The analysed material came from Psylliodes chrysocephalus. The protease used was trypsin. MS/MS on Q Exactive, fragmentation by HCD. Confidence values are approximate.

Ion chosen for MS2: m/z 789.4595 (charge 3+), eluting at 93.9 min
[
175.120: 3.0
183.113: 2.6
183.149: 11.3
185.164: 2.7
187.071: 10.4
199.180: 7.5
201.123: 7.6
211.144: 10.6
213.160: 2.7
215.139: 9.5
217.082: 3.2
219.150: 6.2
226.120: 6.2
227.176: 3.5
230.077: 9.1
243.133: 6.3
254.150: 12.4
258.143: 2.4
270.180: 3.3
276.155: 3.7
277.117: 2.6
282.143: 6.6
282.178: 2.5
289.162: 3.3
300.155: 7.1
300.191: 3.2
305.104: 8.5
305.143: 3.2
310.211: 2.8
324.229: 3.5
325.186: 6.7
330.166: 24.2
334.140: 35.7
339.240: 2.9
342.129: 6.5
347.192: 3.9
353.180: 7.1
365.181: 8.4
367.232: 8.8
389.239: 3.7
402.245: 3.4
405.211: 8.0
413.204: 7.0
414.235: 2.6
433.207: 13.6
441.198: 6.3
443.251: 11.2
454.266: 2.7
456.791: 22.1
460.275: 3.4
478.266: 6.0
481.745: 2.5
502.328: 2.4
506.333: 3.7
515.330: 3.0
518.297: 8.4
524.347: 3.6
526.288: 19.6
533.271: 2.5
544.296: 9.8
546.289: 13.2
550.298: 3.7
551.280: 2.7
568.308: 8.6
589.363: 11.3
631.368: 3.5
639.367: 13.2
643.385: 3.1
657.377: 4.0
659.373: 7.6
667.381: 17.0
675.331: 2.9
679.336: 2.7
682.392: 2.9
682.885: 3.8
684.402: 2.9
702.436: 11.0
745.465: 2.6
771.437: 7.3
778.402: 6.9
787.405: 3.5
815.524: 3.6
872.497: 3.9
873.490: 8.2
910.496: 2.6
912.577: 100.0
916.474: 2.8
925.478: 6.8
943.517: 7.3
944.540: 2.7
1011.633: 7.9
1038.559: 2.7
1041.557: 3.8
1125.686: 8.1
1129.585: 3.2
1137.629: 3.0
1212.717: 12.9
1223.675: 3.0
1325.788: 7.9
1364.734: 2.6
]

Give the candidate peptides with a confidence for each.
GEFVLLEPGVLSNVPLLSLLEK - 99%

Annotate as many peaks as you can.
| m/z | ion |
|---|---|
| 187.07 | b2 |
| 254.15 | internal PGV |
| 258.14 | y2-H2O |
| 270.18 | internal GVL |
| 276.16 | y2 |
| 300.19 | internal VLS |
| 310.21 | internal VPL |
| 324.23 | internal PLL |
| 334.14 | b3 |
| 367.23 | internal PGVL |
| 389.24 | y3 |
| 405.21 | a4 |
| 414.24 | internal VLSN |
| 433.21 | b4 |
| 443.25 | internal SLLE |
| 454.27 | internal PGVLS |
| 456.79 | y8++ |
| 502.33 | y4 |
| 506.33 | y9++ |
| 518.30 | a5 |
| 524.35 | internal PLLSL |
| 546.29 | b5 |
| 568.31 | internal PGVLSN |
| 589.36 | y5 |
| 659.37 | b6 |
| 702.44 | y6 |
| 815.52 | y7 |
| 912.58 | y8 |
| 1011.63 | y9 |
| 1041.56 | b10 |
| 1125.69 | y10 |
| 1212.72 | y11 |
| 1223.68 | b12-H2O |
| 1325.79 | y12 |

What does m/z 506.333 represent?
Peak at m/z 506.333, assigned y9++: the last 9 residues (VPLLSLLEK), charge 2+.

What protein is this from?
Translation initiation factor eIF2B subunit epsilon (PSYICH_LOCUS1660, A0A9P0CI50), residues 119 to 140.

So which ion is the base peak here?
m/z 912.577 is labelled y8, which refers to the last 8 residues (PLLSLLEK), charge 1+.

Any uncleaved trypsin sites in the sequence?
None present.